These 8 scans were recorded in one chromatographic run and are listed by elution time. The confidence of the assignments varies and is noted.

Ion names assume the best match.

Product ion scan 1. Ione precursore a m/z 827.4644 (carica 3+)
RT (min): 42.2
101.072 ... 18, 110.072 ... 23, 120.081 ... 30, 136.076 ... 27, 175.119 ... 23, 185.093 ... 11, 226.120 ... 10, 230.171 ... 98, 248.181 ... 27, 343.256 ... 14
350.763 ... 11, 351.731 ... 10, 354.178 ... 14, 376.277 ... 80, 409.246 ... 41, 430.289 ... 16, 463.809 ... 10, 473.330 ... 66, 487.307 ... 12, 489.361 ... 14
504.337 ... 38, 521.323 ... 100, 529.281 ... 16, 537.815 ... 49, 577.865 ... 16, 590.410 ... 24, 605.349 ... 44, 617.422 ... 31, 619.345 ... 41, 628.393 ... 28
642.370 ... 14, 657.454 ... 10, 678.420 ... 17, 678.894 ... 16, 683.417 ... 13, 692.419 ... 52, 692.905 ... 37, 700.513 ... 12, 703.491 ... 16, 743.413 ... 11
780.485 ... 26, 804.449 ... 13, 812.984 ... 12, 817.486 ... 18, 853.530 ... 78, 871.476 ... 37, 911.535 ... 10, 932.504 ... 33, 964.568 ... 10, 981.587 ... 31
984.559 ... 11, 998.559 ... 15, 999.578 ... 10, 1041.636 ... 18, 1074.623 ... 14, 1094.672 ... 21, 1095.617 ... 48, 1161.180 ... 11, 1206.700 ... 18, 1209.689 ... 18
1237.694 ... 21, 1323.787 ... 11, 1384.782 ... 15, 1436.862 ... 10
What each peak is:
y1	376.277
y2	504.337
y3	617.422
y4	780.485
y5	911.535
y6	998.559
y7	1095.617
b2²⁺	351.731
b3	817.486
b3²⁺	409.246
b6	1074.623
b6²⁺	537.815
b7	1237.694
b7²⁺	619.345
y2-NH3	487.307
a7	1209.689
Q immonium	101.072
F immonium	120.081
Y immonium	136.076
whole tag	230.171
Putative peptide: [+229.1629]-K[+229.1629]DDVTGYFPSMYLQK[+229.1629] isolated at M+1
P(correct): 90%
Mods: a TMT 6/10/11-plex tag on the N-terminus, a TMT 6/10/11-plex tag on K1 and a TMT 6/10/11-plex tag on K15
Chemical formula: C106[13C]12H182N21[15N]3O31S
Bonds covered: 11 of 14
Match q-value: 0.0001
Stretches of unproven order: K1-D2, V4-G6

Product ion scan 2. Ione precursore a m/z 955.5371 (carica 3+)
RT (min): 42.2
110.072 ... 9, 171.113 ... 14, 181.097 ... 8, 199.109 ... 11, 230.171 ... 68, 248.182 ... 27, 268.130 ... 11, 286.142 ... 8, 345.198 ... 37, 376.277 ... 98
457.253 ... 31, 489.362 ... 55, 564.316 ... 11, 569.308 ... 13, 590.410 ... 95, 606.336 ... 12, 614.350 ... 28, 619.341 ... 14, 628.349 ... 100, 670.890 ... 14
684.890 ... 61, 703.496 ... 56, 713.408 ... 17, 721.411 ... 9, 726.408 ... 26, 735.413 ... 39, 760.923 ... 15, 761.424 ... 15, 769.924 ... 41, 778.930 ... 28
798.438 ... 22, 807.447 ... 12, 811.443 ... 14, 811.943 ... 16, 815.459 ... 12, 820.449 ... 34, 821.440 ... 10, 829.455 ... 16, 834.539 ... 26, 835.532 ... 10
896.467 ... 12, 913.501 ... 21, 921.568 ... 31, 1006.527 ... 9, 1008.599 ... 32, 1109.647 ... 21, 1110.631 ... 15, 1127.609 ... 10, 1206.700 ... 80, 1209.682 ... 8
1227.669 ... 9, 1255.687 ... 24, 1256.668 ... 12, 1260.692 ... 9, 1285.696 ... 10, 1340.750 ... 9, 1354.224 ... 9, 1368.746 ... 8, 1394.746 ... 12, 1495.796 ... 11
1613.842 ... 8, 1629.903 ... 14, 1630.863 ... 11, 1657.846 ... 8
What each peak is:
y1	376.277
y2	489.362
y3	590.410
y4	703.496
y5	834.539
y6	921.568
y7	1008.599
y8	1109.647
y9	1206.700
b1	345.198
b6	913.501
b6²⁺	457.253
b8²⁺	564.316
b9	1255.687
b9²⁺	628.349
b10²⁺	684.890
b11²⁺	735.413
b12²⁺	778.930
b13²⁺	829.455
b6-NH3	896.467
b9-H2O²⁺	619.341
b11-H2O²⁺	726.408
b12-H2O²⁺	769.924
b13-H2O²⁺	820.449
b17-H2O²⁺	1006.527
TP-CO internal	171.113
TP-H2O internal	181.097
TP internal	199.109
STP-H2O internal	268.130
STP internal	286.142
whole tag	230.171
Putative peptide: [+229.1629]-DIRPSDITQITSTPTSSMLTIK[+229.1629] isolated at M+1
P(correct): 99%
Mods: a TMT 6/10/11-plex tag on the N-terminus and a TMT 6/10/11-plex tag on K22
Chemical formula: C118[13C]8H217N29[15N]2O41S
Bonds covered: 16 of 21
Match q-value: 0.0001
Taxon: Homo sapiens
Stretches of unproven order: I2-D6, I7-T8

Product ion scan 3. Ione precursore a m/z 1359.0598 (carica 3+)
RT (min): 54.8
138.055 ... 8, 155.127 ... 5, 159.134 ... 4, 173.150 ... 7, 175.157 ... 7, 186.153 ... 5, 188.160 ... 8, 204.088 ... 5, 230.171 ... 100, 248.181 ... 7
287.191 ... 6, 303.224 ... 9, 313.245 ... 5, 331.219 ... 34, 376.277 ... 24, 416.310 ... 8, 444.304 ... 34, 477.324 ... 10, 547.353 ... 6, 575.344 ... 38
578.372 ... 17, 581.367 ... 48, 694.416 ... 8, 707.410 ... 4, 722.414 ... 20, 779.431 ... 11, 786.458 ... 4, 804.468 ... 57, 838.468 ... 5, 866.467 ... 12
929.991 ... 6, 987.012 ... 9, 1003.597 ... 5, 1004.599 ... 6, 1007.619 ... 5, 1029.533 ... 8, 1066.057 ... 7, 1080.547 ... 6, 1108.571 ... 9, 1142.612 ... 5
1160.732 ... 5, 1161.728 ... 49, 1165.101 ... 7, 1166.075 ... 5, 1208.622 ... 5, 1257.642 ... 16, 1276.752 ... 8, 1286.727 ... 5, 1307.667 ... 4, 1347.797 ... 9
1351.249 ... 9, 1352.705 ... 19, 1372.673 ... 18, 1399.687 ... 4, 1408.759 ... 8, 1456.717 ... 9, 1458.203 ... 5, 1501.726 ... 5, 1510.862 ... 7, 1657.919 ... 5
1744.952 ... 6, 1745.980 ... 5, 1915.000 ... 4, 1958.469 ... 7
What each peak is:
y1	376.277
y2	477.324
y3	578.372
y4	707.410
y5	804.468
y6	1161.728
y6²⁺	581.367
y7	1276.752
y8	1347.797
y9	1510.862
y10	1657.919
y11	1744.952
y16²⁺	1286.727
y17²⁺	1351.249
y18²⁺	1408.759
b1	331.219
b2	444.304
b3	575.344
b4	722.414
b5	779.431
b6	866.467
b7	1029.533
b8	1142.612
b9	1257.642
b10	1372.673
b11	1501.726
b12²⁺	929.991
b13²⁺	987.012
b15²⁺	1108.571
b16²⁺	1165.101
b17²⁺	1208.622
b21²⁺	1456.717
y5-H2O	786.458
a1	303.224
a2	416.310
a3	547.353
a4	694.416
a6	838.468
precursor-NH3³⁺	1352.705
whole tag	230.171
Putative peptide: [+229.1629]-TLMFGSYLDDEK[+229.1629]NWGLSFYADK[+229.1629]PETTK[+229.1629] isolated at M+2
P(correct): 99%
Mods: a TMT 6/10/11-plex tag on the N-terminus, a TMT 6/10/11-plex tag on K12, a TMT 6/10/11-plex tag on K22 and a TMT 6/10/11-plex tag on K27
Chemical formula: C176[13C]16H290N36[15N]4O54S
Bonds covered: 25 of 26
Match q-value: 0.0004
Taxon: Homo sapiens
Stretches of unproven order: W14-G15

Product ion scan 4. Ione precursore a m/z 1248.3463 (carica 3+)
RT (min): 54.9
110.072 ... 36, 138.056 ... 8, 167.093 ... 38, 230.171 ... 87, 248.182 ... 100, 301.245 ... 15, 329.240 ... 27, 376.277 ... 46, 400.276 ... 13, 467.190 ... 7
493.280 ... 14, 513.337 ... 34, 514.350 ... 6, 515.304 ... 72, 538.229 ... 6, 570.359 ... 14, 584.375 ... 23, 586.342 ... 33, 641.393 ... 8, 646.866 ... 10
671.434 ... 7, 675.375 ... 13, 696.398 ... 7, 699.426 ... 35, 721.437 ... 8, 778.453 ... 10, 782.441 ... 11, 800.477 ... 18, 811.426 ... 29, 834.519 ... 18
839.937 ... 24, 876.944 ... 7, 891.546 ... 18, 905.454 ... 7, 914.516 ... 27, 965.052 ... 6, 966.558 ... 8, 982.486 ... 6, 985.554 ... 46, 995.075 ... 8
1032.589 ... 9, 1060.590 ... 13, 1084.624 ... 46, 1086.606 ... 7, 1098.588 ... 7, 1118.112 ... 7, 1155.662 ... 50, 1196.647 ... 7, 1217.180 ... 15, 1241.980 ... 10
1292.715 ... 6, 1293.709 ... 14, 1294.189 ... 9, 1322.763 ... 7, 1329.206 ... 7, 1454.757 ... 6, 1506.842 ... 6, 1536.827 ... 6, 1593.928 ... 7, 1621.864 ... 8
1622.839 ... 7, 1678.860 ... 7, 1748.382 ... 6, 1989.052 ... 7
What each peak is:
b1	329.240
b2	400.276
b3	515.304
b4	586.342
b5	699.426
b6	800.477
b7	914.516
b8	985.554
b9	1084.624
b10	1155.662
b11	1292.715
b11²⁺	646.866
b12²⁺	696.398
b14²⁺	811.426
b15²⁺	876.944
a1	301.245
a5	671.434
HVDD internal	467.190
H immonium	110.072
whole tag	230.171
b11 M+1	1293.709
Putative peptide: [+229.1629]-VADALTNAVAHVDDMP[+15.9949]NALSALSDLHAHK[+229.1629]LR isolated at M+3
P(correct): 35%
Runners-up: [+229.1629]-VADALTNAVAHVDDM[+15.9949]PNALSALSDLHAHK[+229.1629]LR isolated at M+3 35%; [+229.1629]-VADALTNAVAHVDDM[+15.9949]PN[+0.9840]ALSALSDLHAHK[+229.1629]LR isolated at M+2 10%

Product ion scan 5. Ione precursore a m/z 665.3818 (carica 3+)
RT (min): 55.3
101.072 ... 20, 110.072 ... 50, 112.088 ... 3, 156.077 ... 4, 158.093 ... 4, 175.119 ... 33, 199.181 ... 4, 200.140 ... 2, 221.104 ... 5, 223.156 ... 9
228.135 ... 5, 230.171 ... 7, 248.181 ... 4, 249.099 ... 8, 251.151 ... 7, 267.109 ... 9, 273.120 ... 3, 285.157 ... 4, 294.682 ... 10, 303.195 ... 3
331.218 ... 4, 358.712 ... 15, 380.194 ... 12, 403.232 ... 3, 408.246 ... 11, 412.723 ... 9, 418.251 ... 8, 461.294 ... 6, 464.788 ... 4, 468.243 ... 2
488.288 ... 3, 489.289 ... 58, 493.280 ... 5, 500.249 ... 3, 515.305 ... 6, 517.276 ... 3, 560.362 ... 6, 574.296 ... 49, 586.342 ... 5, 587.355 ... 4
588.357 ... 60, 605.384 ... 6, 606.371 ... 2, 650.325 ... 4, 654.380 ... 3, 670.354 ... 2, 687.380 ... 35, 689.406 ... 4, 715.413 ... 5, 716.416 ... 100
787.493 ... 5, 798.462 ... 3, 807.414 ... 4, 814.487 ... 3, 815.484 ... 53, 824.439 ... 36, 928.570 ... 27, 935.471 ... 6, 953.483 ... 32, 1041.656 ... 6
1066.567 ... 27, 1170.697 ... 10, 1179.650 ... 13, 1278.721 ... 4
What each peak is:
y1	175.119
y3	403.232
y4	517.276
y5	574.296
y6	687.380
y7	824.439
y7²⁺	412.723
y8	953.483
y9	1066.567
y10	1179.650
y11	1278.721
b1	331.218
b2	418.251
b3	489.289
b4	588.357
b5	716.416
b6	815.484
b7	928.570
b8	1041.656
b9	1170.697
b10²⁺	654.380
y1-NH3	158.093
y2-NH3	273.120
y4-NH3	500.249
y6-NH3	670.354
y7-NH3	807.414
y8-H2O	935.471
y8-H2O²⁺	468.243
b6-NH3	798.462
a3	461.294
a4	560.362
a6	787.493
VQ-CO internal	200.140
HI-CO internal	223.156
VQ internal	228.135
EH-H2O internal	249.099
HI internal	251.151
EH internal	267.109
IGN internal	285.157
IEH internal	380.194
LIEH internal	493.280
Q immonium	101.072
H immonium	110.072
R-NH3 immonium	112.088
whole tag	230.171
Putative peptide: [+229.1629]-TSAVQVLIEHIGNLDR
P(correct): 99%
Mods: a TMT 6/10/11-plex tag on the N-terminus
Chemical formula: C84[13C]4H149N24[15N]O27
Error: +3.8 ppm
Bonds covered: 14 of 15
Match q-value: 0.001
Taxon: Homo sapiens
Stretches of unproven order: L14-D15

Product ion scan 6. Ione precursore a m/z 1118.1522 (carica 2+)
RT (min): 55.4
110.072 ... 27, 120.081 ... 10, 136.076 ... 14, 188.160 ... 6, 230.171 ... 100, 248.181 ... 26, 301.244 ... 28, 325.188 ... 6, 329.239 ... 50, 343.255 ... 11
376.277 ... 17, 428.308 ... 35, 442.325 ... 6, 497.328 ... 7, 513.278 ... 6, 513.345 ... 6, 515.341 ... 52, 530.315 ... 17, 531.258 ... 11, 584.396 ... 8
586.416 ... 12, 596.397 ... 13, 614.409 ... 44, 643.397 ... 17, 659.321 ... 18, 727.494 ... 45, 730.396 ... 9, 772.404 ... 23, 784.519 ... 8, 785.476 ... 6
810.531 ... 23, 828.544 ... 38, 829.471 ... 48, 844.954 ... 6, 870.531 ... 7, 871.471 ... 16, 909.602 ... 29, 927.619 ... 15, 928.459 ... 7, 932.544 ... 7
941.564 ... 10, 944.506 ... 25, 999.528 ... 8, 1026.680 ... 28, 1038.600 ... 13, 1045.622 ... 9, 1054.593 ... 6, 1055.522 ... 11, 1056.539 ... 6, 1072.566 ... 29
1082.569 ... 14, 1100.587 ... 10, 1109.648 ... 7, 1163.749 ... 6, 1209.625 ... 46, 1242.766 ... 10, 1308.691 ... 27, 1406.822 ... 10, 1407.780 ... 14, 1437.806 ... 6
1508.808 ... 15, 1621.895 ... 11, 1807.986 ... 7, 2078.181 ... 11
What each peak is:
y1	376.277
y3	530.315
y4	643.397
y5	829.471
y6	944.506
y7	1072.566
y8	1209.625
y9	1308.691
y11	1508.808
y12	1621.895
y14	1807.986
b1	329.239
b2	428.308
b3	515.341
b4	614.409
b5	727.494
b6	828.544
b7	927.619
b8	1026.680
b9	1163.749
b11	1406.822
b3-H2O	497.328
b4-H2O	596.397
b6-H2O	810.531
b7-H2O	909.602
a1	301.244
a4	586.416
precursor-NH3²⁺	1109.648
H immonium	110.072
whole tag	230.171
Putative peptide: [+229.1629]-VVSVLTVVHQDWLN[-17.0265]GK[+229.1629]
P(correct): 75%

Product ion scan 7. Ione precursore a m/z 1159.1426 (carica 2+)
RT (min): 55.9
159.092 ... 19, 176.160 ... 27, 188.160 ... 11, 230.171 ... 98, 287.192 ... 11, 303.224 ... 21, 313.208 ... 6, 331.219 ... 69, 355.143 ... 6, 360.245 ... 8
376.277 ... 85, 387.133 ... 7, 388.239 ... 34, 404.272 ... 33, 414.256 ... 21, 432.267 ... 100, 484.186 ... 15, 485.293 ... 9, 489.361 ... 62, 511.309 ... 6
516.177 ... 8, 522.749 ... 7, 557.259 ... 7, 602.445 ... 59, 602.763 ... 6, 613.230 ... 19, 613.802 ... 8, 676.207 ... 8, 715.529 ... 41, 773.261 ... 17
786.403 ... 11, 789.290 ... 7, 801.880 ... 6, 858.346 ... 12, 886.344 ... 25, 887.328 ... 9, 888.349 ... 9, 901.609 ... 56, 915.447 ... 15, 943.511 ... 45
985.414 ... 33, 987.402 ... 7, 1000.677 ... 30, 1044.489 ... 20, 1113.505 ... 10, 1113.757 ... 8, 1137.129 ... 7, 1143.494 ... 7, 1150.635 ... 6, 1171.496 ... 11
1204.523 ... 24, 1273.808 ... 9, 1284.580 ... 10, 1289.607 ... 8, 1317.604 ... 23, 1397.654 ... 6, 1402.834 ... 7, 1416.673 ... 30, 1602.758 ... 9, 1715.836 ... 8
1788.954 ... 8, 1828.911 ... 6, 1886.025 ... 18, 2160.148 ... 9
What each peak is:
y1	376.277
y2	489.361
y3	602.445
y4	715.529
y5	901.609
y6	1000.677
y7	1113.757
y9	1402.834
y12	1788.954
y13	1886.025
y13²⁺	943.511
b1	331.219
b2	432.267
b5	786.403
b6	915.447
b7	1044.489
b8	1204.523
b9	1317.604
b10	1416.673
b11	1602.758
b12	1715.836
b13	1828.911
b2-H2O	414.256
b3-H2O	511.309
a1	303.224
a2	404.272
a9	1289.607
precursor-NH3²⁺	1150.635
PPC[+57.0215] internal	355.143
PC[+57.0215]E internal	387.133
PPC[+57.0215]E internal	484.186
PC[+57.0215]EE internal	516.177
PPC[+57.0215]EE internal	613.230
PC[+57.0215]EEC[+57.0215] internal	676.207
PPC[+57.0215]EEC[+57.0215] internal	773.261
PC[+57.0215]EEC[+57.0215]I internal	789.290
W immonium	159.092
whole tag	230.171
Putative peptide: [+229.1629]-TTPPC[+57.0215]EEC[+57.0215]IVWLLLK[+229.1629]
P(correct): 99%
Mods: a TMT 6/10/11-plex tag on the N-terminus, carbamidomethylation on C5, carbamidomethylation on C8 and a TMT 6/10/11-plex tag on K15
Chemical formula: C100[13C]8H175N21[15N]2O28S2
Error: +3.4 ppm
Bonds covered: 13 of 14
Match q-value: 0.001
Taxon: Homo sapiens
Stretches of unproven order: P4-C5

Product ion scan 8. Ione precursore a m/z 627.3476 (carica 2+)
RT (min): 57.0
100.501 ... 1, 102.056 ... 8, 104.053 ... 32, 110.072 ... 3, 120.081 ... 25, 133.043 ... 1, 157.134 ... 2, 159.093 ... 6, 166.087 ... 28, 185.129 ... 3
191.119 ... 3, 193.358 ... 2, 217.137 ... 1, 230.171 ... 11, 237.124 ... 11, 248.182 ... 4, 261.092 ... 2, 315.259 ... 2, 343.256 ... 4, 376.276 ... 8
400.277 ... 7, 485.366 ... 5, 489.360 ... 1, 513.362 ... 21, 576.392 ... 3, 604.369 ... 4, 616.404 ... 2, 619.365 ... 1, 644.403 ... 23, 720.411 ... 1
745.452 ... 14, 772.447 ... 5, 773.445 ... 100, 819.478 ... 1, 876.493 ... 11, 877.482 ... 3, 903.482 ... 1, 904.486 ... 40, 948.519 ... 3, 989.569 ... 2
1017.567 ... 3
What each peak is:
y1	166.087
y2	237.124
b1	343.256
b2	400.277
b3	513.362
b4	644.403
b5	773.445
b6	904.486
b7	1017.567
a1	315.259
a3	485.366
a4	616.404
a5	745.452
a6	876.493
IA-CO internal	157.134
IA internal	185.129
ME internal	261.092
E immonium	102.056
M immonium	104.053
F immonium	120.081
whole tag	230.171
Putative peptide: [+229.1629]-LGLMEMIAF
P(correct): 99%
Mods: a TMT 6/10/11-plex tag on the N-terminus
Chemical formula: C55[13C]4H97N10[15N]O14S2
Error: +3.5 ppm
Bonds covered: 8 of 8
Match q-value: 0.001
Stretches of unproven order: none

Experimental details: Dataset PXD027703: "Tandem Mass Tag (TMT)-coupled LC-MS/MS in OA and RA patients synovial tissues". Material from Homo sapiens was analysed. Synovial tissue lysed in SDT buffer (SDS, Tris, DTT), trypsin digestion, TMT labelling, high pH reversed-phase fractionation into fractions, LC-MS/MS on Q Exactive. Sample details: run type: fraction series; material: synovial tissue; mixed groups: rheumatoid arthritis pools and osteoarthritis pools; extract: high pH reversed-phase peptide fraction. Digest: trypsin. Mass spectrometer Q Exactive, fragmentation HCD.